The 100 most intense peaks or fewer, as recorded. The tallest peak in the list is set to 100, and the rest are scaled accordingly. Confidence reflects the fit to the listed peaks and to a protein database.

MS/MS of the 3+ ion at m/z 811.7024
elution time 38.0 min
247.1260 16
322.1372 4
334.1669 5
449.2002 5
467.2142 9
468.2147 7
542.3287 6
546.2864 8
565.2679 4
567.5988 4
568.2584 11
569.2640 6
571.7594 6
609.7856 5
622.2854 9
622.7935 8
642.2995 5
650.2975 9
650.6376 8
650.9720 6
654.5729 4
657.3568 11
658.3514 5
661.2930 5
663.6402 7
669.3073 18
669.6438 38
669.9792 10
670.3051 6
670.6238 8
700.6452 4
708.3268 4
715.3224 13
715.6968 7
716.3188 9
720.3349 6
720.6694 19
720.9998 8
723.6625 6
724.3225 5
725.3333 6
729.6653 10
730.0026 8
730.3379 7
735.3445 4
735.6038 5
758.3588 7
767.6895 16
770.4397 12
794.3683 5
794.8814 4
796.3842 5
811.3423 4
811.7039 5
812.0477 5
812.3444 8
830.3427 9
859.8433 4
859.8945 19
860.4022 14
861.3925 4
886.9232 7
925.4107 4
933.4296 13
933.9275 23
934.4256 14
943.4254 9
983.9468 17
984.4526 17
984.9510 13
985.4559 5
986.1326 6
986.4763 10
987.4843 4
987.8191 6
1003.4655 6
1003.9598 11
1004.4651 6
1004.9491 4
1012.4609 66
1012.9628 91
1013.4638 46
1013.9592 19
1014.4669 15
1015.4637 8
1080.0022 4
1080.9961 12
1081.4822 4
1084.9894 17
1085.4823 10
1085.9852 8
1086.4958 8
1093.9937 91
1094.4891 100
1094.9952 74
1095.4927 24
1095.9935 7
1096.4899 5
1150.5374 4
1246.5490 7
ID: GFSADHSQIAQTKDTMFTGYLD
Posterior probability: 99%
Mods: none | Intensity explained: 64% | Cleavages seen: 11 of 21 | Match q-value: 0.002 | Taxon: Mycobacterium phage | Measured neutral mass: 2432.085 Da | Residues the ladder does not order: G1-Q8, A10-Q11, K13-T15
Annotated peaks: 247.1260 = y2 | 322.1372 = TGY internal | 449.2002 = y4-H2O | 467.2142 = y4 | 568.2584 = y5 | 569.2640 = y5 iso1 | 571.7594 = b11++ | 622.2854 = b12++ | 715.3224 = y6 | 735.3445 = b14-NH3++ | 794.3683 = b15++ | 811.7039 = prec+++ | 830.3427 = b8 | 859.8945 = b16++ | 860.4022 = b16++ iso1 | 925.4107 = b9-H2O | 933.4296 = b17++ | 933.9275 = b17++ iso1 | 934.4256 = b17++ iso2 | 943.4254 = b9 | 983.9468 = b18++ | 984.4526 = b18++ iso1 | 984.9510 = b18++ iso2 | 985.4559 = b18++ iso3 | 1003.4655 = b19-H2O++ | 1003.9598 = b19-NH3++ | 1004.4651 = b19-NH3++ iso1 | 1012.4609 = b19++ | 1012.9628 = b19++ iso1 | 1013.4638 = b19++ iso2 | 1013.9592 = b19++ iso3 | 1084.9894 = b20-H2O++ | 1085.4823 = b20-H2O++ iso1 | 1085.9852 = b20-H2O++ iso2 | 1086.4958 = b20-H2O++ iso3 | 1093.9937 = b20++ | 1094.4891 = b20++ iso1 | 1094.9952 = b20++ iso2 | 1095.4927 = b20++ iso3 | 1150.5374 = b21++

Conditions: Biological source: Mycobacterium phage Bxb1. Highly purified mycobacteriophage Bxb1 particles were digested to identify the proteins associated with the phage particle. A single run of purified phage particles was analysed. For digestion, trypsin was used. Spectra were acquired on timsTOF Pro 2.